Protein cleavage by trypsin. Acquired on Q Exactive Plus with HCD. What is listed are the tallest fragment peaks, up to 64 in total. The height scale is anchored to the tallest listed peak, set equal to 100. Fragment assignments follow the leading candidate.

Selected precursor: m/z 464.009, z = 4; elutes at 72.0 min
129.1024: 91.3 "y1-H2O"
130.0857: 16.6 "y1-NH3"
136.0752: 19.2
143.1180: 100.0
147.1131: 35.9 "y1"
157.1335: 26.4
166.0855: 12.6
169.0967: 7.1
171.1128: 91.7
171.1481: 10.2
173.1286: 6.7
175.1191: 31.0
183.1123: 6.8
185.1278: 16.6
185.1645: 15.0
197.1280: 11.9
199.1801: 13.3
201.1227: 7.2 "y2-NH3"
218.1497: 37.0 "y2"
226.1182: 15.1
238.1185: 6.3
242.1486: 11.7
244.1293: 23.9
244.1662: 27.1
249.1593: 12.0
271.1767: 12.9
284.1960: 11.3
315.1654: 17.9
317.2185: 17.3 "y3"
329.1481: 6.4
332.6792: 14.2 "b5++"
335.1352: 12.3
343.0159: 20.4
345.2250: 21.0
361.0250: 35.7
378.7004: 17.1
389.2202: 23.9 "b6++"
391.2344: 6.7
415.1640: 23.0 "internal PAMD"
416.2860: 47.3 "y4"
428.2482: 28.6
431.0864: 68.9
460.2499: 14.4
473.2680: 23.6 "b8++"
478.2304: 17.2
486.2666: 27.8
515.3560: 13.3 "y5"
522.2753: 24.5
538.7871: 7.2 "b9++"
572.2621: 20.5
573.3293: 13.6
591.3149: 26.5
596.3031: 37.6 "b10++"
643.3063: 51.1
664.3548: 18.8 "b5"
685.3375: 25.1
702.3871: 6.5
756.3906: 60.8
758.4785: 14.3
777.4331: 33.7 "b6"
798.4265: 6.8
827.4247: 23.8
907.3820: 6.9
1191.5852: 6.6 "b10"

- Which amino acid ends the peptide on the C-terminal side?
  That is lysine (K).

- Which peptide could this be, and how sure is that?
    LRQHELPAMDFVVVAK	0.99